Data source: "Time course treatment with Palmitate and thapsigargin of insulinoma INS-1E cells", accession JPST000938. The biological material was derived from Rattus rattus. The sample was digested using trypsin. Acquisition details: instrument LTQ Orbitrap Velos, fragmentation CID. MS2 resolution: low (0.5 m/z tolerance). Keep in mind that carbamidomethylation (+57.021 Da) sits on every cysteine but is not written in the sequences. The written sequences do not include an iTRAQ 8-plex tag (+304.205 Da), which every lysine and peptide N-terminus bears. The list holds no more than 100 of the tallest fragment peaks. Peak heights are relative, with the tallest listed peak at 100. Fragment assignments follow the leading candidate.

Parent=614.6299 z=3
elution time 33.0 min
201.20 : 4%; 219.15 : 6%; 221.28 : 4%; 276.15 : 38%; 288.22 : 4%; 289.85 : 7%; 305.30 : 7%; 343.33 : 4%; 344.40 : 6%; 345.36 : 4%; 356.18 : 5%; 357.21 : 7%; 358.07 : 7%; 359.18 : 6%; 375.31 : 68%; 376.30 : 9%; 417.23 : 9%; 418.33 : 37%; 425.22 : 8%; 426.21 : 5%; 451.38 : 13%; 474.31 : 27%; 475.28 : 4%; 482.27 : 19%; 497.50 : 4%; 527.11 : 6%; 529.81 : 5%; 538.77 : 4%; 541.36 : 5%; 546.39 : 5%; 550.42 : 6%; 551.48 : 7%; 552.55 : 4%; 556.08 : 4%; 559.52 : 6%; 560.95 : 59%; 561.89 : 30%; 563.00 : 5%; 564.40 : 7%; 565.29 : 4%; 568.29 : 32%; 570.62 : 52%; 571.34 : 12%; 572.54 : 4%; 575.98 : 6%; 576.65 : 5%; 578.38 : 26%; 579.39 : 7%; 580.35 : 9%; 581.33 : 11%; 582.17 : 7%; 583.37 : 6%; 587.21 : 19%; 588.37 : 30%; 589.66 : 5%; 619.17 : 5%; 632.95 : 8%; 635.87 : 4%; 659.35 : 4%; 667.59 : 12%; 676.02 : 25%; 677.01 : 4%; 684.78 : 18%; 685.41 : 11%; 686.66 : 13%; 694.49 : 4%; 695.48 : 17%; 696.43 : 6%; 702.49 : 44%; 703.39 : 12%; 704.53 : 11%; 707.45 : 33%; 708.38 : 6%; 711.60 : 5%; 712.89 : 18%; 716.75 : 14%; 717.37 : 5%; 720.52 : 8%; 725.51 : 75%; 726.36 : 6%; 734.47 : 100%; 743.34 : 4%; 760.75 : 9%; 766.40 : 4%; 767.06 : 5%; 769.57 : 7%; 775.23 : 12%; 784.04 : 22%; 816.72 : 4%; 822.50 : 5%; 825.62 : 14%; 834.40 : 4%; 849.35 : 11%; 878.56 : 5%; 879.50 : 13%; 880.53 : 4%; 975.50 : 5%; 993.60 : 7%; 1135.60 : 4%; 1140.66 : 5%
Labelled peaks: y2 = 276.15, y3 = 375.31, y3 13C = 376.30, b1 = 418.33, y7^2 = 425.22, y4 = 474.31, y4 13C = 475.28, y8^2 = 482.27, a2 = 550.42, y10^2 = 568.29, b7^2 = 570.62, b2 = 578.38, b2 13C = 579.39, y5 = 588.37, y11^2 = 632.95, b9-H2O^2 = 676.02, b9^2 = 684.78, y6 = 702.49, y6 13C = 703.39, b3 = 707.45, b3 13C = 708.38, y12^2 = 712.89, b10-H2O^2 = 725.51, b10^2 = 734.47, b11^2 = 784.04, b4 = 822.50, b12-H2O^2 = 825.62, b12^2 = 834.40, y7 = 849.35, b5 = 879.50, b5 13C = 880.53, b6-H2O = 975.50, b6 = 993.60, y10 = 1135.60, b7 = 1140.66
Proposed sequence: LCEN(+0.98)GNM(+15.99)NNVVTR
Match confidence: 0.98
Elemental formula: C66[13C]7H124N23[15N]O27S2
Intensity explained: 61%
Observed mass: 1840.868 Da
Stretches of unproven order: none